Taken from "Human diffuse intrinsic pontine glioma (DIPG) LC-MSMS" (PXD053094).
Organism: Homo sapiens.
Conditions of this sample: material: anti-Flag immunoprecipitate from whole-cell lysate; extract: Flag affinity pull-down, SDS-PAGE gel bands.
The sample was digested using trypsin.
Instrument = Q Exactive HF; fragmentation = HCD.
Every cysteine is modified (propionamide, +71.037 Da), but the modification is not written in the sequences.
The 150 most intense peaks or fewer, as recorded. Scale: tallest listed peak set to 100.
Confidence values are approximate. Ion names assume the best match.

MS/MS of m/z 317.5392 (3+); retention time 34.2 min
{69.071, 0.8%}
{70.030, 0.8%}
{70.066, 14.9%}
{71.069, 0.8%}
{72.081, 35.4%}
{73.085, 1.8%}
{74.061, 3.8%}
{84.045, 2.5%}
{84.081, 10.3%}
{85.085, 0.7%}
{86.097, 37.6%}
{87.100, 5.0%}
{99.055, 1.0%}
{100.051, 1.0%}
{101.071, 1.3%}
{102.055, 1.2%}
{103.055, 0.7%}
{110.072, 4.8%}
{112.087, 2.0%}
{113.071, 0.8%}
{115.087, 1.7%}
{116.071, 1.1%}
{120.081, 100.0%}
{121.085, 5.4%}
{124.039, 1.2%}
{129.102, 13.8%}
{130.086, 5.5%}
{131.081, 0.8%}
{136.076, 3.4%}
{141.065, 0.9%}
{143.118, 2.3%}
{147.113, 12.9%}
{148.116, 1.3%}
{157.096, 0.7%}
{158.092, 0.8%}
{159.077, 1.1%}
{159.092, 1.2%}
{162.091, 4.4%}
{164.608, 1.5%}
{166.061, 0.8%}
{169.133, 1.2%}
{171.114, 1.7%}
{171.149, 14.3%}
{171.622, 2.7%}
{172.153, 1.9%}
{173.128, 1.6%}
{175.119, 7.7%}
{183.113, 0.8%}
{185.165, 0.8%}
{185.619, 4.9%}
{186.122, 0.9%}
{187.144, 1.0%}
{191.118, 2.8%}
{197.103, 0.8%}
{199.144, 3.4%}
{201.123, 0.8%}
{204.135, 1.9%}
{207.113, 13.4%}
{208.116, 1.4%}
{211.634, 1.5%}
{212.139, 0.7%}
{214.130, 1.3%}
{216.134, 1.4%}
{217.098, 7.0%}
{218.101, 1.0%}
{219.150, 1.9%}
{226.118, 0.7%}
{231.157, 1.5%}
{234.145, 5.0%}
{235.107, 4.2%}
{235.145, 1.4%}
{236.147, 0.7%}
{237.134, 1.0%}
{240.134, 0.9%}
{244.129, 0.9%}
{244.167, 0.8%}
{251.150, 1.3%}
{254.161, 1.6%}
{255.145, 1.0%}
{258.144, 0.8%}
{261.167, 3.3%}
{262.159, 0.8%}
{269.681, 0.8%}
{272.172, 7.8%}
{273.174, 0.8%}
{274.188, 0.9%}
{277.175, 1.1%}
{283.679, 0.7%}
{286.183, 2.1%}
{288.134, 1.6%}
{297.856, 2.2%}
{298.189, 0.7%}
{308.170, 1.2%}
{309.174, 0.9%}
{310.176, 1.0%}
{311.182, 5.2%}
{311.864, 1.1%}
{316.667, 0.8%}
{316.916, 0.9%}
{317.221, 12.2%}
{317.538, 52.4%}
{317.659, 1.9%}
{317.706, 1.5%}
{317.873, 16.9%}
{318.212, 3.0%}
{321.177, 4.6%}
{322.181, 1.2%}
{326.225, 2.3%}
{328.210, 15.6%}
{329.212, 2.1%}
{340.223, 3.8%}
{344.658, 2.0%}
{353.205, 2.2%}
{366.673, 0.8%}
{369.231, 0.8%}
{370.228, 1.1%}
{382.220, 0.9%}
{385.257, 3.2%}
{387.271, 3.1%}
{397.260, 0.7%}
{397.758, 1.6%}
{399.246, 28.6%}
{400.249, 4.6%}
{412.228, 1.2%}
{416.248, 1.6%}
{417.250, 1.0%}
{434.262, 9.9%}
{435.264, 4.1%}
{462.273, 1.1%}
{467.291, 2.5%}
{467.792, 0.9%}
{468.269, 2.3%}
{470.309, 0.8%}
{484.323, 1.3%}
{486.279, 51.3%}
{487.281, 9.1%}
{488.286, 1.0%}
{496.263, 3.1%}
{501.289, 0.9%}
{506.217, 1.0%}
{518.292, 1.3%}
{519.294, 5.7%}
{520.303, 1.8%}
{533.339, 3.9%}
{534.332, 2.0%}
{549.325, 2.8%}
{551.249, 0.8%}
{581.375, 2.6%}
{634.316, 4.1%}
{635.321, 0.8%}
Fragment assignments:
m/z 175.119: y1
m/z 272.172: y2
m/z 385.257: y3
m/z 484.323: y4
m/z 581.375: y5
m/z 214.130: b2
m/z 370.228: b3
m/z 185.619: b3(2+)
m/z 234.145: b4(2+)
m/z 283.679: b5(2+)
m/z 340.223: b6(2+)
m/z 158.092: y1-NH3
m/z 254.161: y2-H2O
m/z 255.145: y2-NH3
m/z 197.103: b2-NH3
m/z 99.055: b2-NH3(2+)
m/z 353.205: b3-NH3
m/z 549.325: b5-NH3
m/z 311.864: precursor-NH3(3+)
m/z 317.538: precursor(3+)
m/z 70.066: imm. P
m/z 72.081: imm. V
m/z 86.097: imm. L/I
m/z 112.087: imm. R-NH3
m/z 71.069: imm. P isotope
m/z 73.085: imm. V isotope
m/z 87.100: imm. L/I isotope
m/z 186.122: b3(2+) isotope
m/z 273.174: y2 isotope
m/z 317.873: precursor(3+) isotope
Shortlist:
* GRRPVLPR	99%
Formula: C41H75N17O9 | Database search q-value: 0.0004 | Stretches of unproven order: G1-R2